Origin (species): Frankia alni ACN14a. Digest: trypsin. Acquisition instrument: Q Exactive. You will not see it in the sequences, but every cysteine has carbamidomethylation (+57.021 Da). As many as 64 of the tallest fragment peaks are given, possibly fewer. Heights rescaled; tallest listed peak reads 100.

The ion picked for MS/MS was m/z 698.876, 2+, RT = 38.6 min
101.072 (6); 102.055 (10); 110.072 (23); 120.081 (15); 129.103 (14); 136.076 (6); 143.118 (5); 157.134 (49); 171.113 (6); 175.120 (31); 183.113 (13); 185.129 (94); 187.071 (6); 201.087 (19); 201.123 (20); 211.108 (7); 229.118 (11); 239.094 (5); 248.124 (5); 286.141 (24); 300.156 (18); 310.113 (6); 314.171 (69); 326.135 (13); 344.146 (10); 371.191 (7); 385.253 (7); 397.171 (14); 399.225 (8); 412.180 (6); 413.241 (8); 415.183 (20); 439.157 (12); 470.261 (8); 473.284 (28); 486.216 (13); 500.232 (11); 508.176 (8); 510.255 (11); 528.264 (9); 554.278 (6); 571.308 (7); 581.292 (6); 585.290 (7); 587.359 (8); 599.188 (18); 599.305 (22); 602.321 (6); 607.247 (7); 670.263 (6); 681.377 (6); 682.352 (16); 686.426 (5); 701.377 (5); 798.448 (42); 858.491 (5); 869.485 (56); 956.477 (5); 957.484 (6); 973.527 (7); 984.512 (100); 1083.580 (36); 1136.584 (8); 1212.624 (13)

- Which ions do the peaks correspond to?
  175.120: y1
473.284: y4
602.321: y5
798.448: y7
869.485: y8
984.512: y9
1083.580: y10
1212.624: y11
185.129: b2
314.171: b3
413.241: b4
528.264: b5
599.305: b6
682.352: y6-NH3
510.255: b5-H2O
581.292: b6-H2O
157.134: a2
571.308: a6
143.118: internal AV-CO
171.113: internal AV
187.071: internal DA
201.087: internal AE
201.123: internal EV-CO
211.108: internal EV-H2O
229.118: internal EV
286.141: internal VDA
300.156: internal AEV
326.135: internal EVD-H2O
344.146: internal EVD
415.183: internal AEVD
101.072: imm(Q)
102.055: imm(E)

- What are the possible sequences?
  LAEVDAVPEGQLR
P(correct): 0.99
Also possible: none